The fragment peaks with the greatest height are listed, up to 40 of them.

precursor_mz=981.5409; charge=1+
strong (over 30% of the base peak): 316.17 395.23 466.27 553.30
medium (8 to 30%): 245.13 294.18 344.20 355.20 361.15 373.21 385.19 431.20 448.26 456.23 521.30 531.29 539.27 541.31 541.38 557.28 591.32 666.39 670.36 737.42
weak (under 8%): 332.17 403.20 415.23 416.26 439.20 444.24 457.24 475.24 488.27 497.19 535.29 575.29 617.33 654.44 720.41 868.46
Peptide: LMAISATFK (0.99)
Modified residues: none
Chemical formula: C45H76N10O12S
Theoretical neutral mass: 980.5365 Da
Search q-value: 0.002
Measured neutral mass: 980.534 Da
Matched peaks:
b2: 245.13
y2: 294.18
b3: 316.17
int. ISAT: 373.21
y3: 395.23
int. MAIS: 403.20
y4-H2O: 448.26
y4: 466.27
y5-H2O: 535.29
y5: 553.30
y6: 666.39
b7-H2O: 670.36
y7-NH3: 720.41
y7: 737.42
y8: 868.46

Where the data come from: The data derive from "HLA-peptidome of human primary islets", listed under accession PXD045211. The sample is from Homo sapiens. The sample: material: pancreatic islets; clinical group: non-diabetic donor; treatment: none (untreated); extract: HLA class I-bound peptides (W6/32 immunoprecipitation). The peptides were analyzed without enzymatic digestion. Mass spectrometer used: timsTOF SCP.